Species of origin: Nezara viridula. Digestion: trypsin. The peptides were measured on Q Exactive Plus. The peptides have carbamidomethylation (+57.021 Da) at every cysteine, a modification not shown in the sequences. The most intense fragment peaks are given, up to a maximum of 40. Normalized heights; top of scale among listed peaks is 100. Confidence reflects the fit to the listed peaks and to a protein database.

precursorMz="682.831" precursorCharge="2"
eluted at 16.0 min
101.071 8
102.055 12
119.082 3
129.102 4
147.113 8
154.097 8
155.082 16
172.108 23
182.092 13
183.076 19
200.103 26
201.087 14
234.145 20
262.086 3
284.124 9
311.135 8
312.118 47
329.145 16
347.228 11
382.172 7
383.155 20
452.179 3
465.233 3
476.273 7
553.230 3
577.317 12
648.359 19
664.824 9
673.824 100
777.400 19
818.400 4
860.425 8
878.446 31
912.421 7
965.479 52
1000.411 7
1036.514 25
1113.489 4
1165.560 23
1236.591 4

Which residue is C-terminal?
Lysine, K.

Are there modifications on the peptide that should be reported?
None.

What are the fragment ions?
y1: 147.113
y2: 234.145
y3: 347.228
y4: 476.273
y5: 577.317
y6: 648.359
y7: 777.400
y8: 878.446
y9: 965.479
y10: 1036.514
y11: 1165.560
y12: 1236.591
b2: 200.103
b3: 329.145
y1-H2O: 129.102
y8-H2O: 860.425
b2-H2O: 182.092
b2-NH3: 183.076
b3-H2O: 311.135
b3-NH3: 312.118
b4-H2O: 382.172
b4-NH3: 383.155
b10-H2O: 1000.411
a1: 101.071
a2: 172.108
precursor-H2O++: 673.824
internal AE: 201.087
immonium E: 102.055

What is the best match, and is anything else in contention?
QAEASTEATELSK
Posterior probability: 99%

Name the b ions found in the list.
b2 and b3.

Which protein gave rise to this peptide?
CDK5RAP3-like protein (NEZAVI_LOCUS3026, A0A9P0E794), residues 443 to 455.

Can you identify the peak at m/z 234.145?
Ion: y2. m/z: 234.145. Corresponds to the last 2 residues (SK), charge 1+.

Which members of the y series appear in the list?
y1, y2, y3, y4, y5, y6, y7, y8, y9, y10, y11 and y12.